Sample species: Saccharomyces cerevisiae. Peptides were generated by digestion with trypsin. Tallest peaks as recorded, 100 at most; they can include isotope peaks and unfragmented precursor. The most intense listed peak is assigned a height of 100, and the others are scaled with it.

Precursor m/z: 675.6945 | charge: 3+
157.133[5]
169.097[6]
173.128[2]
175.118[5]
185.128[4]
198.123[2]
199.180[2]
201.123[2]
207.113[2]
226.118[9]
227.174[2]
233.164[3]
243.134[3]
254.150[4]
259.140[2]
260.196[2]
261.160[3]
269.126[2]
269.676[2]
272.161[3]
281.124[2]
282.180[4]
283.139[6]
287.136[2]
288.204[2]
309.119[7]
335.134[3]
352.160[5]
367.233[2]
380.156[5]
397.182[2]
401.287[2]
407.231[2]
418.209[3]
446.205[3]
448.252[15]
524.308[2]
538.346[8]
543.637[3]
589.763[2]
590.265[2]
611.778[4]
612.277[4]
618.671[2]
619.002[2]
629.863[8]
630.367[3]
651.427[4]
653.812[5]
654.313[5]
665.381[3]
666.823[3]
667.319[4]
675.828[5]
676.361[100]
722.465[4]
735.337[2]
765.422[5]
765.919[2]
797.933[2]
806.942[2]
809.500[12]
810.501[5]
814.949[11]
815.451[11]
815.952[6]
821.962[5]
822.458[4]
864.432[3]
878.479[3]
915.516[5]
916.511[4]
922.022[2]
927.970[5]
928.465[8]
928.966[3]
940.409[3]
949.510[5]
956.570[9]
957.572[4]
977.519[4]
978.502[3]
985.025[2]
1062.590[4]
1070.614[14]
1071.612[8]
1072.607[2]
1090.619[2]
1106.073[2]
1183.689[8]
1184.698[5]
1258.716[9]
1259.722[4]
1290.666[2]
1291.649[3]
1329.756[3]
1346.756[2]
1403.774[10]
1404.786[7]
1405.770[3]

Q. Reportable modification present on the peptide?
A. No, there is none to report.

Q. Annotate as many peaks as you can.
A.
y_1 175.118
int PGA 226.118
y_4-NH3(2+) 261.160
b_3 269.126
y_4(2+) 269.676
int PQG 283.139
y_2 288.204
b_4-NH3 309.119
b_5-NH3 380.156
b_5 397.182
y_3 401.287
int PQGY 446.205
y_4 538.346
y_17(3+) 618.671
y_17(3+) iso1 619.002
y_5 651.427
y_11-NH3(2+) 665.381
y_6 722.465
y_7 809.500
y_7 iso1 810.501
y_14(2+) 814.949
y_14(2+) iso1 815.451
y_14(2+) iso2 815.952
y_8 956.570
y_8 iso1 957.572
y_9 1070.614
y_9 iso1 1071.612
y_9 iso2 1072.607
y_10 1183.689
y_10 iso1 1184.698
y_11 1346.756
y_12 1403.774
y_12 iso1 1404.786

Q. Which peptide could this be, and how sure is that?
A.
1. NGPGAPQGYLNFSAIHLLR, very strong, 99%
Likely interfering peptide: ALSILAEAPVLASDRLPYK [z=3] - b_2 185.128, b_3 272.161, y_3 407.231, y_8 949.510, y_9 1062.590, y_11 1258.716, y_12 1329.756